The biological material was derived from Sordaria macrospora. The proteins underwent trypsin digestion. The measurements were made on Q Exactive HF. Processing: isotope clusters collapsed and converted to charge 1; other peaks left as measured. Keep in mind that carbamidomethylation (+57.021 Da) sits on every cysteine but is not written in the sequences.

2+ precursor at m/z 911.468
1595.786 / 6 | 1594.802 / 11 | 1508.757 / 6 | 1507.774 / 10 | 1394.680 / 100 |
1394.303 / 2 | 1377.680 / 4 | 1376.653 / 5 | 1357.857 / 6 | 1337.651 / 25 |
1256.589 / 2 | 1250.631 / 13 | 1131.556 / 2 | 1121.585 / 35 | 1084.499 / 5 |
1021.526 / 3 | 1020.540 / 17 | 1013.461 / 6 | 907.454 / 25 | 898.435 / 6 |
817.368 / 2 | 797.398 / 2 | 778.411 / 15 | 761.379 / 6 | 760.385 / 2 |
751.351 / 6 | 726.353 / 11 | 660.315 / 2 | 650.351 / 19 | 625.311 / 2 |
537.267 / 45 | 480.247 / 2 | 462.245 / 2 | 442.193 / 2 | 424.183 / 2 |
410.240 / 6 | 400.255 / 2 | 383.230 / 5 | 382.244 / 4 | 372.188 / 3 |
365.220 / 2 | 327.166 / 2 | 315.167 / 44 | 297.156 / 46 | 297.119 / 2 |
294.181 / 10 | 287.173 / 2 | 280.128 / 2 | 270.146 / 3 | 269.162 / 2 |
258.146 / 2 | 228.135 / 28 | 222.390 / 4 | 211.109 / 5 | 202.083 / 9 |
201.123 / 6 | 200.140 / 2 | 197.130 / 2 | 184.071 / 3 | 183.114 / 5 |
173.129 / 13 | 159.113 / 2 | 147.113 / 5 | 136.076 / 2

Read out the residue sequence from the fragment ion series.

The 2+ precursor at m/z 911.468 corresponds to a neutral mass of 1820.921 Da.

The y ladder begins at 19.018 (water plus a proton) and is read from the C-terminus:
y1 147.113: +128.095 = K
y2 294.181: +147.068 = F
y ion 480.247: +186.066 = a gap consistent with W, or A + D, or E + G
y ion 537.267: +57.020 = G
y ion 650.351: +113.084 = L/I
y ion 778.411: +128.060 = Q
y ion 907.454: +129.043 = E
y ion 1020.540: +113.086 = L/I
y ion 1121.585: +101.045 = T
y ion 1250.631: +129.046 = E
y ion 1337.651: +87.020 = S
y ion 1394.680: +57.029 = G
y ion 1507.774: +113.094 = L/I
y ion 1594.802: +87.028 = S
The last y ion falls 227.13 short of MH+, which corresponds to a gap consistent with A + R, or L/I + N, or Q + V

b series, reading in from the N-terminus, initial value a proton (1.007):
b2 228.135: +227.128 = a gap consistent with A + R, or L/I + N, or Q + V
b3 315.167: +87.032 = S

These singly charged ions give only part of the sequence: <gap 227.128>SLGSETLEQLG<gap 186.066>FK. L = Leu or Ile.

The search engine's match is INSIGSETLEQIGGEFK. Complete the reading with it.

227.128 Da is IN, whose residues add up to 227.127.
186.066 Da is GE, whose residues add up to 186.064.
Total: 1820.916 Da calculated, 1820.921 Da from the precursor.

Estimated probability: 0.99
Peak labels: 1394.68 = y13 | 297.16 = b3-H2O | 537.27 = y5 | 315.17 = b3 | 1121.59 = y10 | 228.14 = b2 | 907.45 = y8 | 1337.65 = y12 | 650.35 = y6 | 1020.54 = y9 | 778.41 = y7 | 1250.63 = y11 | 173.13 = internal SI-CO | 1594.80 = y15 | 1507.77 = y14 | 294.18 = y2 | 202.08 = internal NS | 201.12 = internal SI | 761.38 = y7-NH3 | 410.24 = b4-H2O | 147.11 = y1 | 211.11 = b2-NH3 | 183.11 = internal SI-H2O | 372.19 = internal NSIG | 184.07 = internal NS-H2O | 480.25 = y4 | 200.14 = a2 | 287.17 = a3 | 258.15 = internal SIG